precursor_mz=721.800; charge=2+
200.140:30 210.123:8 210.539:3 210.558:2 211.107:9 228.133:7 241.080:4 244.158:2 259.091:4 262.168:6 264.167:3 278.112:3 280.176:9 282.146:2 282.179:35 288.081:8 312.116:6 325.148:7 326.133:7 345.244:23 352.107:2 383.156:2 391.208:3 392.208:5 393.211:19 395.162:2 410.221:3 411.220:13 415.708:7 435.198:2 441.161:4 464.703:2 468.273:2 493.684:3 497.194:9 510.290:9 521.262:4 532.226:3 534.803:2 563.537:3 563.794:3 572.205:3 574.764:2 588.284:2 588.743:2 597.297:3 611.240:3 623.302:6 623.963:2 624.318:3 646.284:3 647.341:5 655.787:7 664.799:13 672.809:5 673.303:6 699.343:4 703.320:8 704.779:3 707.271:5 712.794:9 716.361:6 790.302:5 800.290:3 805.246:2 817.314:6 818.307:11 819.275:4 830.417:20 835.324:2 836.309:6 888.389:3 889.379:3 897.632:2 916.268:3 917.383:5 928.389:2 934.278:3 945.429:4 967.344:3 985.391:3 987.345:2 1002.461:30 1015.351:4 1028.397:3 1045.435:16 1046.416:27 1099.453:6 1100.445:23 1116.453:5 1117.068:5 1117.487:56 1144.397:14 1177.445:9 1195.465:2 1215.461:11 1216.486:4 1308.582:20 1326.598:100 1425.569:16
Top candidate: QVDGDNS(ph)HVEMK(+4)
Confidence in the match: near certain, 99%
Mods: phosphorylation on S7 and a SILAC label on K12
Formula: C54H84[2H]4N17O25PS
Calculated monoisotopic mass: 1441.5847 Da
Matched intensity: 46%
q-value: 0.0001
Source protein: Transferrin receptor protein 1 (TFRC, P02786)
Protein positions: 28-39
Neutral mass: 1441.585 Da
Order not shown by the fragments: Q1-V2, G4-D5, N6-S7, M11-K12
Assignments: 200.140 is a2; 210.123 is b2-H2O; 211.107 is b2-NH3; 228.133 is b2; 264.167 is y2-H2O; 282.179 is y2; 288.081 is internal-DGD; 325.148 is b3-H2O; 326.133 is b3-NH3; 383.156 is b4-NH3; 393.211 is y3-H2O; 411.220 is y3; 415.708 is y7-H3PO4^2; 464.703 is y7^2; 497.194 is b5-H2O; 510.290 is y4; 532.226 is b10-H3PO4^2; 572.205 is b10-H2O^2; 611.240 is b6-H2O; 647.341 is y5; 672.809 is precursor-H3PO4^2; 712.794 is precursor-H2O^2; 716.361 is y6-H3PO4; 830.417 is y7-H3PO4; 835.324 is b8-H3PO4; 916.268 is b8-NH3; 928.389 is y7; 945.429 is y8-H3PO4; 1002.461 is y9-H3PO4; 1015.351 is b9-NH3; 1100.445 is y9; 1117.487 is y10-H3PO4; 1144.397 is b10-NH3; 1215.461 is y10

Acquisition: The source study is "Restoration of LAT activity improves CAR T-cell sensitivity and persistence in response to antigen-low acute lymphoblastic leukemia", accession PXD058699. Source organism: Homo sapiens. Digestion of the proteins employed trypsin. Spectra from Q Exactive HF-X. Processing: isotope clusters collapsed and converted to charge 1; other peaks left as measured.